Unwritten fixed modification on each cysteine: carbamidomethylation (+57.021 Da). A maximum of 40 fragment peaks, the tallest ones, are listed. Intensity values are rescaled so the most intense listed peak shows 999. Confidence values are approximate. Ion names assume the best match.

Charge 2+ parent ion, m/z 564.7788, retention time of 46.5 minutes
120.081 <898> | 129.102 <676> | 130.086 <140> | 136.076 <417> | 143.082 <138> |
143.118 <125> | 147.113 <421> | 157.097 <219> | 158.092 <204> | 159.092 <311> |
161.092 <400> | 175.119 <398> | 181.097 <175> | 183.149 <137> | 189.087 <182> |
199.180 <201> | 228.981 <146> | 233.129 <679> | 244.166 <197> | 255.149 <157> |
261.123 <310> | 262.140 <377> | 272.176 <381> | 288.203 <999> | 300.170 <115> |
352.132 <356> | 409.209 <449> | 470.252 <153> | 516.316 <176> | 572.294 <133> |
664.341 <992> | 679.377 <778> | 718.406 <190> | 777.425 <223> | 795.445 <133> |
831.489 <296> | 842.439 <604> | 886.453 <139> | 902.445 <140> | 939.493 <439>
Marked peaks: 664.341 is y6 | 120.081 is immonium F | 175.119 is y1 | 352.132 is b3 | 777.425 is y7 | 158.092 is y1-NH3
Hits:
  FGM[Oxidation]LPFASSR | possible
  YGMLPFSSAR | unlikely
More than one peptide fits the precursor and some of the fragments.

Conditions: Recorded for this sample: organism: Metallosphaera javensis; material: whole cells; treatment: none (host monoculture). Proteins were digested with trypsin. Instrument used: Orbitrap Exploris 480. Fragmentation used: HCD.